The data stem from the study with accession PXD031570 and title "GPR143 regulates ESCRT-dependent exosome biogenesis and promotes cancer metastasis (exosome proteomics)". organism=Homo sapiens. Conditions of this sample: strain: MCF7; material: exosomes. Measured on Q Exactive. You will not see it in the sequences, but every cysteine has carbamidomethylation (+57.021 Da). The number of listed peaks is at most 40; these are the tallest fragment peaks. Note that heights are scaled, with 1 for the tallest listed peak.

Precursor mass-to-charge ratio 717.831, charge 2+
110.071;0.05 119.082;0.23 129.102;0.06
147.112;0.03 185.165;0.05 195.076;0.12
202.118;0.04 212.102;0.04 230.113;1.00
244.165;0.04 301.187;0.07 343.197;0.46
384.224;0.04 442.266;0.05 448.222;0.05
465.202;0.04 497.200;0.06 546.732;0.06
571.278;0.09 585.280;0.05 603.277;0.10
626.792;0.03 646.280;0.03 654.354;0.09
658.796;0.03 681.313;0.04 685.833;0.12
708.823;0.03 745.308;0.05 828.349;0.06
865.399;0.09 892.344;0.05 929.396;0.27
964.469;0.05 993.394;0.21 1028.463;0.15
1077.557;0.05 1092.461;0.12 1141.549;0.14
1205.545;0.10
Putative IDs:
#1 TQLVTM(+15.99)CHM(+15.99)GPK | 99%
Chemical formula: C58H99N17O19S3; Calculated monoisotopic mass: 1433.6465 Da; Bonds covered: 10 of 11; Protein match: Transcription elongation factor SPT6 (SUPT6H, Q7KZ85); Taxon: Homo sapiens; Observed mass: 1433.647 Da; Order taken from the database: T1-Q2
Fragment annotation:
ion	m/z
immonium H	110.071
y1-18	129.102
y1	147.112
a2	202.118
b2-18	212.102
b2	230.113
y2	244.165
y3	301.187
b3	343.197
y4-64	384.224
b4	442.266
y4	448.222
y8-64^2	465.202
y8^2	497.200
y9^2	546.732
y10-64^2	571.278
y5	585.280
y10^2	603.277
y11-17^2	658.796
y6-64	681.313
precursor-64^2	685.833
precursor-18^2	708.823
y6	745.308
y7-64	828.349
y7	892.344
y8-64	929.396
y8	993.394
y9-64	1028.463
y9	1092.461
y10-64	1141.549
y10	1205.545